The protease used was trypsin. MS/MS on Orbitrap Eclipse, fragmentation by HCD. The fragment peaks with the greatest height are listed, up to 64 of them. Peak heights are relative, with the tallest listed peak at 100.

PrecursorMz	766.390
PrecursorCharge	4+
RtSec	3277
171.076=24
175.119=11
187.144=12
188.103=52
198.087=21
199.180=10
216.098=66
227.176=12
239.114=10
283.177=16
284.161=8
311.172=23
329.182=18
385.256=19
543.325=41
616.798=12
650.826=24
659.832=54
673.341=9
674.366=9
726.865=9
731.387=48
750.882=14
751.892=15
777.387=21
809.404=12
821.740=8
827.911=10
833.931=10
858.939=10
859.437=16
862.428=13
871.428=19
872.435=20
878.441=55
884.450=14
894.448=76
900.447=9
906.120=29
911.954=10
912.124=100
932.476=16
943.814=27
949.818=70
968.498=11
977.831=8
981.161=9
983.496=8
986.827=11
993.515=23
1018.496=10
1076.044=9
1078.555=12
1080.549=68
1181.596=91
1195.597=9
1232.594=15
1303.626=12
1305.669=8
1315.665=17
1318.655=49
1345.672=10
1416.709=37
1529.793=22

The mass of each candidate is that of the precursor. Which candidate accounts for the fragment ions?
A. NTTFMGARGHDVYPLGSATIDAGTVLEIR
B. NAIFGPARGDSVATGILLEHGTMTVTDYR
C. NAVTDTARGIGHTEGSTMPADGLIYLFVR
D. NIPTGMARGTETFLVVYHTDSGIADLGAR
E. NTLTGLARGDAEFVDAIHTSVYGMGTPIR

Choice E (NTLTGLARGDAEFVDAIHTSVYGMGTPIR).

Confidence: 99%
Peak labels: y26^3 912.12; y11 1181.60; y8 894.45; y27^3 949.82; y10 1080.55; b2 216.10; y25^3 878.44; y12^2 659.83; a2 188.10; y12 1318.66; y7 731.39; y5 543.33; y12-H2O^2 650.83; b3-H2O 311.17; y9 993.52; b2-H2O 198.09; y3 385.26; b3 329.18; y17^2 932.48; y24^3 859.44; y14^2 751.89; y15^2 809.40; y1 175.12; y16^2 858.94; internal-HT 239.11; y6 674.37; b21-H2O^2 1076.04; y28^3 983.50; y23^3 821.74